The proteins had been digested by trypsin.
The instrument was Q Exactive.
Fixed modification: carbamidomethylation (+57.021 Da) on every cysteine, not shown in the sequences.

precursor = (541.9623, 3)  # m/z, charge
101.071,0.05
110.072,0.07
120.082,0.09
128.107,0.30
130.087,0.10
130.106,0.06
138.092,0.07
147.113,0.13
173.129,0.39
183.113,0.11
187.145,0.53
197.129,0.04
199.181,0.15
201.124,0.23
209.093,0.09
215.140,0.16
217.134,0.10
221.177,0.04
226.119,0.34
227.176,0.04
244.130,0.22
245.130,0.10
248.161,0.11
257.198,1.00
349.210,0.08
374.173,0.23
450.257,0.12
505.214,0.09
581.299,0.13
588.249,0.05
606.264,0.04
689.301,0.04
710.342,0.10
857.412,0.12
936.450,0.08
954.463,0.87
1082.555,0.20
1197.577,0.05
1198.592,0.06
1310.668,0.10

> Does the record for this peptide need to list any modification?
No, none to report.

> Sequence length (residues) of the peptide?
14 residues in total.

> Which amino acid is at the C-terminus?
Residue: lysine (K).

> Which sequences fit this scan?
VTILDKPFEMTTTK
Conf.: 0.99

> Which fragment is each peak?
* 120.082 = immonium F
* 130.087 = y1-NH3
* 147.113 = y1
* 173.129 = a2
* 183.113 = b2-H2O
* 187.145 = internal TI-CO
* 197.129 = internal TI-H2O
* 199.181 = internal IL-CO
* 201.124 = b2
* 215.140 = internal TI
* 217.134 = internal PF-CO
* 227.176 = internal IL
* 244.130 = internal DK
* 245.130 = internal PF
* 248.161 = y2
* 349.210 = y3
* 374.173 = internal PFE
* 450.257 = y4
* 505.214 = internal PFEM
* 581.299 = y5
* 606.264 = internal PFEMT
* 710.342 = y6
* 857.412 = y7
* 936.450 = y8-H2O
* 954.463 = y8
* 1082.555 = y9
* 1197.577 = y10
* 1310.668 = y11

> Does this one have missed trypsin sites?
No, none.

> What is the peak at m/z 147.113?
mz=147.113; ion=y1; description=the last residue (K), charge 1+

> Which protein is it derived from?
AMP-binding enzyme (TPHV1_30059, A0A0B7GU23, Treponema phagedenis), residues 557 to 570 (other genes whose proteins hold it: 1).